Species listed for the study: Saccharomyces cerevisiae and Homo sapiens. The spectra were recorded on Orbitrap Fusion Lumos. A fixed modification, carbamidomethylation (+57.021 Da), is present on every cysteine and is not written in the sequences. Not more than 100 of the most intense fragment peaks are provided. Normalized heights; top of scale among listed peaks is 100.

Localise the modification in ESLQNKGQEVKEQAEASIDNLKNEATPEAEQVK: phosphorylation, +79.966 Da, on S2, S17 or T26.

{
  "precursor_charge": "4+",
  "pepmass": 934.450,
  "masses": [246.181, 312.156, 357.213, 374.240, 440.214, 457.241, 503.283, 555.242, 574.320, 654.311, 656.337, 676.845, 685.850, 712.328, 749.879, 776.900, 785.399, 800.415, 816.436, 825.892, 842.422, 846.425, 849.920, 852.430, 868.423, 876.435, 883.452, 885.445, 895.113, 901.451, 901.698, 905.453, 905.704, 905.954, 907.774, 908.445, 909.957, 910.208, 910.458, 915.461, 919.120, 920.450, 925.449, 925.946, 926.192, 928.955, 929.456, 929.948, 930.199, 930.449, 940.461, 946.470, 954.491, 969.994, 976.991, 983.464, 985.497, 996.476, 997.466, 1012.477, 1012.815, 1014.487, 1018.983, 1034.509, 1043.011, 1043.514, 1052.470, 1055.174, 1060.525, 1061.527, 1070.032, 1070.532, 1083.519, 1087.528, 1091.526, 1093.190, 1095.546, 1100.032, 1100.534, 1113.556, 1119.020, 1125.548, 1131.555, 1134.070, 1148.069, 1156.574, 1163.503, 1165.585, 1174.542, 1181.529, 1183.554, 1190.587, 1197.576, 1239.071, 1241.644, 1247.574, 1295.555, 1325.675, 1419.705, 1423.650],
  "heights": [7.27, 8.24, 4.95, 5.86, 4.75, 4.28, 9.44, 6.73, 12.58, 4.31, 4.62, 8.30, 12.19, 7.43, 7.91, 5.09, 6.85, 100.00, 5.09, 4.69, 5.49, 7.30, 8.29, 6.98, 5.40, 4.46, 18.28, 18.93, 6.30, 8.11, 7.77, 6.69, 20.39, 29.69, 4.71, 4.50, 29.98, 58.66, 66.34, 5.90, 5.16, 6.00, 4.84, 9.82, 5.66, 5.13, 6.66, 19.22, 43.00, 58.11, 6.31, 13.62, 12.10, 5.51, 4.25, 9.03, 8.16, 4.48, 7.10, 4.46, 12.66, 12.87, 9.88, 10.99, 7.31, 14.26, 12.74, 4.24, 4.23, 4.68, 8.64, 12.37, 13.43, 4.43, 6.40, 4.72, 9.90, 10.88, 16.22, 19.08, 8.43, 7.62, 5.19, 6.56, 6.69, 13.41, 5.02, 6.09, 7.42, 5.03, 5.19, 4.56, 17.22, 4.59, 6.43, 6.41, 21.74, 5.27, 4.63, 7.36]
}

The site of modification is T26; the peptide is ESLQNKGQEVKEQAEASIDNLKNEAT(ph)PEAEQVK. Take y9 at 1052.470, b21++ at 1156.574 and y11 at 1295.555: this evidence fits T26 and not S17. Checked against b8 at 885.445, b10 at 1113.556 and y11 at 1295.555: T26 fits, no fit for S2.

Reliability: 99%
Interpreted peaks: 246.18 y2, 374.24 y3, 503.28 y4, 574.32 y5, 800.42 y7, 1052.47 y9, 1295.56 y11, 1423.65 y12, 712.33 y12++, 825.89 y14++, 983.46 y17++, 1018.98 y18++, 1119.02 y20++, 1247.57 y22++, 907.77 y24+++, 1012.48 y27+++, 1055.17 y28+++, 1093.19 y29+++, 885.45 b8, 1014.49 b9, 1113.56 b10, 1241.64 b11, 685.85 b12++, 749.88 b13++, 785.40 b14++, 849.92 b15++, 928.96 b17++, 985.50 b18++, 1043.01 b19++, 1100.03 b20++, 1156.57 b21++, 895.11 b24+++, 357.21 y3-NH3, 883.45 y8-H3PO4, 954.49 y9-H3PO4, 1163.50 y10-H2O, 1197.58 y11-H3PO4, 1325.68 y12-H3PO4, 969.99 y18-H3PO4++, 1070.03 y20-H3PO4++, 1134.07 y21-H3PO4++, 1174.54 y21-NH3++, 1239.07 y22-NH3++, 312.16 b3-H2O, 440.21 b4-H2O, 555.24 b5-NH3, 868.42 b8-NH3, 996.48 b9-H2O, 997.47 b9-NH3, 1095.55 b10-H2O, 676.85 b12-H2O++, 876.44 b16-H2O++, 920.45 b17-NH3++, 976.99 b18-NH3++, 1091.53 b20-NH3++, 1148.07 b21-NH3++, 909.96 parent-H3PO4++++, 929.95 parent-H2O++++, 930.20 parent-NH3++++, 457.24 internal-KEQA, 654.31 internal-PEAEQV, 910.21 parent-H3PO4++++ isotope, 910.46 parent-H3PO4++++ 2nd isotope, 929.46 b17++ isotope, 930.45 parent-NH3++++ isotope, 1012.82 y27+++ isotope, 1043.51 b19++ isotope, 1070.53 y20-H3PO4++ isotope, 1100.53 b20++ isotope